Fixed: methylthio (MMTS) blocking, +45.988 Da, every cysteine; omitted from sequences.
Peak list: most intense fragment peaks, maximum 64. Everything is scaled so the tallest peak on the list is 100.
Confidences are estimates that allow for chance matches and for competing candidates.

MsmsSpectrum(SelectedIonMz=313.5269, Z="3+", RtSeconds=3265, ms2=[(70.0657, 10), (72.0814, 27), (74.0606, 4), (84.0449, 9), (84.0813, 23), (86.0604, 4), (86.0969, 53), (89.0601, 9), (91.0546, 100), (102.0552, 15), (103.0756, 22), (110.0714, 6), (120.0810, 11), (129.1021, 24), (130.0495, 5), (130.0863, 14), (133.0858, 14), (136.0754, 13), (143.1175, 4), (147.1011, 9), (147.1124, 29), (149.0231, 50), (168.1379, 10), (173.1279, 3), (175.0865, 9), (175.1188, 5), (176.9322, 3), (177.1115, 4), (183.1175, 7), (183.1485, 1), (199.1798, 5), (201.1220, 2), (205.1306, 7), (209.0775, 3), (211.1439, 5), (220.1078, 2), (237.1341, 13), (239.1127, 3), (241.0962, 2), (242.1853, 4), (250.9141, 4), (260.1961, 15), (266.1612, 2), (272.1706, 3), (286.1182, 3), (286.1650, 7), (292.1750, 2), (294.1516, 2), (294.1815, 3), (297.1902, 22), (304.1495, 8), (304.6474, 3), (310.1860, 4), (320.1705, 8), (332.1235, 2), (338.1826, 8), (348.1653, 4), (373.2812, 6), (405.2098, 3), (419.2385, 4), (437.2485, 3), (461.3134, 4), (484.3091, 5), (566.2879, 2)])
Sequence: VHTVEILK (0.99)
Formula: C43H75N11O12 | Theoretical neutral mass: 937.5597 Da | Precursor mass error: -0.8 ppm | Bonds covered: 6 of 7 | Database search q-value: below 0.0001 | From protein: AP-1 accessory protein LAA1 (LAA1, P39526) | Position in protein: 493-500 | Organism: Saccharomyces cerevisiae
Marked peaks: 147.1124 (y1) | 74.0606 (y1(2+)) | 260.1961 (y2) | 373.2812 (y3) | 237.1341 (b2) | 338.1826 (b3) | 437.2485 (b4) | 566.2879 (b5) | 129.1021 (y1-H2O) | 130.0863 (y1-NH3) | 242.1853 (y2-H2O) | 484.3091 (y4-H2O) | 320.1705 (b3-H2O) | 419.2385 (b4-H2O) | 310.1860 (a3) | 72.0814 (immonium V) | 84.0449 (immonium E-H2O) | 84.0813 (immonium K-NH3) | 86.0969 (immonium L/I) | 102.0552 (immonium E) | 110.0714 (immonium H)

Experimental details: The sample material stems from Saccharomyces cerevisiae. Experimental condition: material: whole cell lysate, affinity pulldown eluate; medium: YPD; time: mid-exponential phase. The digesting enzyme was trypsin. These spectra were measured on Q Exactive.